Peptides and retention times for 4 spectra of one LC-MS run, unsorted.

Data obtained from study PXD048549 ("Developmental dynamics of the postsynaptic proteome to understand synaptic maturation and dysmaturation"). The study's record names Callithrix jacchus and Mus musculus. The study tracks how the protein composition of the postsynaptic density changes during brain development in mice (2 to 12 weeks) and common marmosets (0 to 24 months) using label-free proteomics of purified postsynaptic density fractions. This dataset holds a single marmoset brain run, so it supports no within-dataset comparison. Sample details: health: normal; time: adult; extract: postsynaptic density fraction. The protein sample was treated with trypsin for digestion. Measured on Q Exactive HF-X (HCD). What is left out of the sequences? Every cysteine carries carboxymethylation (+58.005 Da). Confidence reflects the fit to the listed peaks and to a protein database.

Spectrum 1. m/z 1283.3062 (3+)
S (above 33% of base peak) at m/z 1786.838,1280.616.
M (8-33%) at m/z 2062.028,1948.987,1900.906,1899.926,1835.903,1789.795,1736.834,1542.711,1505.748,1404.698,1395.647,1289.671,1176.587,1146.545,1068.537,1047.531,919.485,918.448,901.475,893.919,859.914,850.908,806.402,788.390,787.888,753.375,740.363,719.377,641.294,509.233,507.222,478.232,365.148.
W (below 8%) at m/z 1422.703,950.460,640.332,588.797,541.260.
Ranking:
1) HLEEPLSLQELDTSSGVLLPFFDPDTNIVYLCGK, confident, 99%
Assignments: y3 365.148, y4 478.232, y5 641.294, y6 740.363, y9 1068.537, y11 1280.616, y12 1395.647, y13 1542.711, y15 1786.838, y15^2+ 893.919, y16 1899.926, y16^2+ 950.460, b4 509.233, b6 719.377, b7 806.402, b8 919.485, b10 1176.587, b10^2+ 588.797, b11 1289.671, b12 1404.698, b13 1505.748, b13^2+ 753.375, b16 1736.834, b17 1835.903, b17^2+ 918.448, b18 1948.987, b7-H2O 788.390, b8-H2O 901.475, b14-H2O^2+ 787.888, b16-H2O^2+ 859.914, PFFD internal 507.222, PDTNI internal 541.260, PDTNIV internal 640.332
Elution time: 227.1 minutes

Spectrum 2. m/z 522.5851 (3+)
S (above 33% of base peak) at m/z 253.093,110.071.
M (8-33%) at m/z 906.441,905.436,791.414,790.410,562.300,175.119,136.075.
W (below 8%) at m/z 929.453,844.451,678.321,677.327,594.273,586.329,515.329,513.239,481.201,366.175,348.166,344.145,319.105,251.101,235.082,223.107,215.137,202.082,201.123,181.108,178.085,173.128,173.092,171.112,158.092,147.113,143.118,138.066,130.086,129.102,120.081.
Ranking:
1) SYKNNALNPEEMR, confident, 98%
Assignments: y1 175.119, y10^2+ 594.273, b2 251.101, b6 678.321, b7 791.414, b8 905.436, y1-NH3 158.092, a2 223.107, imm Y 136.075
Another precursor seems to contribute: HDLDLICR (2+, m/z 521.75): b2 253.093, b3 366.175, b4 481.201, y4 562.300, y5 677.327, y6 790.410
Elution time: 154.8 minutes

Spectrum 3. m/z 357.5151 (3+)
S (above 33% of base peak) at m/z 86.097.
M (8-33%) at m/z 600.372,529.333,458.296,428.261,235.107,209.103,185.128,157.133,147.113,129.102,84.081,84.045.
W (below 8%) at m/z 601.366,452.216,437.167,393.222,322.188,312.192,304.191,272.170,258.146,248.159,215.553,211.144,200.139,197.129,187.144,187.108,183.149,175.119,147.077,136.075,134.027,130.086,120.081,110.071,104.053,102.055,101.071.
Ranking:
1) AHIAQLCEK, confident, 99%
Assignments: y1 147.113, y3 437.167, b2 209.103, b3 322.188, b4 393.222, y1-H2O 129.102, y1-NH3 130.086, y2-H2O 258.146, IA-CO internal 157.133, IA internal 185.128, imm E-H2O 84.045, imm K-NH3 84.081, imm L/I 86.097, imm Q 101.071, imm E 102.055, imm H 110.071
Elution time: 46.4 minutes

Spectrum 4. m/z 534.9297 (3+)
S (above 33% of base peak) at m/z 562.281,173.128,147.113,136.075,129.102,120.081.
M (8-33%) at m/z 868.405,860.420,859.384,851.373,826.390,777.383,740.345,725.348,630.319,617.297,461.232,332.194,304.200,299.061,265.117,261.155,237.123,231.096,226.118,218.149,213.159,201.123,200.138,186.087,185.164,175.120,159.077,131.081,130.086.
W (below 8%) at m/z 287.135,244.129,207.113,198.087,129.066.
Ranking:
1) KTGQASGFTYTEANK, confident, 99%
Assignments: y1 147.113, y2 261.155, y2^2+ 131.081, y3 332.194, y4 461.232, y5 562.281, y6 725.348, y7 826.390, b7 630.319, b8 777.383, y1-H2O 129.102, y1-NH3 130.086, y2-NH3 244.129, b9-H2O 860.420, TG internal 159.077, GQ internal 186.087, TE internal 231.096, TY-CO internal 237.123, TY internal 265.117, TGQ internal 287.135, imm F 120.081, imm Y 136.075
Elution time: 53.4 minutes